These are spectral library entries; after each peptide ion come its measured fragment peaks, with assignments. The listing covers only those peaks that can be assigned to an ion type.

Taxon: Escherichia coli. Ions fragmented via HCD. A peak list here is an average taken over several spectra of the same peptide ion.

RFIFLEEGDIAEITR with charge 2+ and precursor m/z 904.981
157.109 17 y1-H2O+, 157.133 14 IA-CO internal, 158.092 10 y1-NH3+, 175.119 72 y1+
185.128 12 IA internal, 197.129 10 IT-H2O internal, 201.123 12 DI-CO internal, 215.139 15 IT internal
229.118 12 DI internal, 259.093 11 EE internal, 259.140 13 y2-NH3+, 372.226 8 y3-NH3+
389.252 29 y3+, 702.416 77 y6+, 806.455 15 b6+, 874.463 24 y8+
895.977 18 prec-H2O++, 896.470 100 prec-NH3++, 935.498 15 b7+, 1003.503 19 y9+
1090.526 12 b9-NH3+, 1107.547 70 b9+, 1132.551 12 y10+, 1220.636 9 b10+
1245.632 11 y11+, 1291.670 9 b11+, 1392.702 17 y12+, 1420.711 27 b12+
1505.784 11 y13+, 1652.851 14 y14+
Chance of being right: 99%